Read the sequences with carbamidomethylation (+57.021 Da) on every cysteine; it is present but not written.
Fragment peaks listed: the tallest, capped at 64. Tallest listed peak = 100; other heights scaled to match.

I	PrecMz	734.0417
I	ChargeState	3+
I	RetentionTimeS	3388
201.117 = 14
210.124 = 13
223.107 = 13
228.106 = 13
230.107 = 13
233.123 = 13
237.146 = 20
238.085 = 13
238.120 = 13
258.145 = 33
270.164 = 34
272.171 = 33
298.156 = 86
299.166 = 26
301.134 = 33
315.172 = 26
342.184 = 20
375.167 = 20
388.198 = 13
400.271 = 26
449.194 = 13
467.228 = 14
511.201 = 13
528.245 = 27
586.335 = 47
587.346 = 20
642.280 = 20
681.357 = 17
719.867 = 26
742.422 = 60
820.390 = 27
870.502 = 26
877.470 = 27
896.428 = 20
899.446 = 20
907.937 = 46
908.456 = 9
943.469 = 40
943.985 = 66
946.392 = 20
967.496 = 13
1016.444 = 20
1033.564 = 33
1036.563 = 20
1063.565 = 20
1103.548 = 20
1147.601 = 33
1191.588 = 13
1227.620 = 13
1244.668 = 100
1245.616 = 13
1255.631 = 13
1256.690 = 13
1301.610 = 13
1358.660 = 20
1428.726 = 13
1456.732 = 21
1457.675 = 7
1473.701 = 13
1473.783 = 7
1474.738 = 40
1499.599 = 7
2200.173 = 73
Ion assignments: 272.17 is y2 +PR; 400.27 is y3 +K; 586.34 is y4 +W; 742.42 is y6 +GV; 870.50 is y7 +Q; 1033.56 is y8 +Y; 1147.60 is y9 +N; 1244.67 is y10 +P; 1473.70 is y12 +DN; 907.94 is y15^2 +PMI; 943.47 is y16^2 +A; 1227.62 is y10-NH3; 899.45 is y15-NH3^2; 298.16 is b2-NH3; 342.18 is int. PMI; 375.17 is int. PNY
Match: WKAPMIDNPNYQGVWKPR
How sure: almost certain
Molecular formula: C102H150N28O25S; Precursor error: -0.7 ppm; Share of listed intensity explained: 39%; Cleavages seen: 11 of 17; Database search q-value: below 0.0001; Neutral mass: 2199.103 Da

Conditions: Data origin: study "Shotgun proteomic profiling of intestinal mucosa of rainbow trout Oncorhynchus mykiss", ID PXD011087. Derived from Oncorhynchus mykiss. Recorded for this sample: material: posterior intestinal mucosa; treatment: Yersinia ruckeri biotype 2 (A7959-11) bath exposure; time: 3 days post exposure; extract: FASP tryptic digest. Enzyme: trypsin. Instrument for these spectra: TripleTOF 5600.